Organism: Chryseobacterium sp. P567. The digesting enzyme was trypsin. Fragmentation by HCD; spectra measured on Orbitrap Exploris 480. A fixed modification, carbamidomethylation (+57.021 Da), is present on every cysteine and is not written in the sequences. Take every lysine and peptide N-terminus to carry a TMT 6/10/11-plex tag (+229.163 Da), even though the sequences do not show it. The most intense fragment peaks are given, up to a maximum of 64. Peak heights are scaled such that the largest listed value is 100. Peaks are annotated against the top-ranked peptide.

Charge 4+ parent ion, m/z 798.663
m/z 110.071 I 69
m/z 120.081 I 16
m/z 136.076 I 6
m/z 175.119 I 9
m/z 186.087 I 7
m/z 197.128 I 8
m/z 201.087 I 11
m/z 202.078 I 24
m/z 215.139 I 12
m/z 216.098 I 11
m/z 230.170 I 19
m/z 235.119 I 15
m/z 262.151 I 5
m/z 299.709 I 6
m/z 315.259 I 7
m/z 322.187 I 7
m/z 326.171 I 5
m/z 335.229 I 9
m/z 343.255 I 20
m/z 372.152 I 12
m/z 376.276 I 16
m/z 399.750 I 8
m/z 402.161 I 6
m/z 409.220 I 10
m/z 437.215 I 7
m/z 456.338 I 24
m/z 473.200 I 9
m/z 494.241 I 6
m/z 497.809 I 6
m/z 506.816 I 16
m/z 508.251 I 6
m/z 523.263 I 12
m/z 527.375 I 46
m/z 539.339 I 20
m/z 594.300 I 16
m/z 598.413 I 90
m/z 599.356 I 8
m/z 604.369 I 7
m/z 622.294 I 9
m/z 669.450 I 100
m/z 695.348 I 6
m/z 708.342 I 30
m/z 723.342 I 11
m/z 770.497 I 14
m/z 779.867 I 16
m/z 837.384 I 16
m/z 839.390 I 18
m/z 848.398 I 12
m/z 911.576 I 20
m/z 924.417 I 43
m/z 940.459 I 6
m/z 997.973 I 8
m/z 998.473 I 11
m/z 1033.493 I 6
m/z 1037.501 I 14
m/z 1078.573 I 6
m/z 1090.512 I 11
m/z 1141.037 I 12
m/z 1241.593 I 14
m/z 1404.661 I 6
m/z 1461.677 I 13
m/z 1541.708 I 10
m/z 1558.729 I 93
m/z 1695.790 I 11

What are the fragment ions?
ion	m/z
b5	669.450
y14	1558.729
b4	598.413
imm(H)	110.071
b3	527.375
y8	924.417
y6	708.342
b2	456.338
b1	343.255
b7	911.576
intact tag	230.170
y15-H2O^2	839.390
imm(F)	120.081
y7	837.384
y14^2	779.867
y5	594.300
int. HP	235.119
y11	1241.593
y9	1037.501
y13	1461.677
int. NADA	372.152
y21^2	1141.037
y4	523.263
int. IT	215.139
y15^2	848.398
y20^2	1090.512
int. AE	201.087
y18^2 isotope	998.473
int. TN	216.098
y15	1695.790
y14-NH3	1541.708
y3	409.220
y1	175.119
int. IT-H2O	197.128
y18^2	997.973
int. AIH	322.187
int. NA	186.087
int. DAIH	437.215
a1	315.259
y19^2	1033.493
y12	1404.661
int. TNAD	402.161
imm(Y)	136.076
y17^2	940.459
y2	262.151

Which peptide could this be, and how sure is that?
IIAAAEITNADAIHPGYGFLSENANFSR, probability 99%

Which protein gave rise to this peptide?
Biotin carboxylase (accC, A0A1Z3W569, Chryseobacterium indologenes), residues 66 to 93 (not unique: other genes encoding it, 2).

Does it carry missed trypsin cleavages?
Zero missed sites.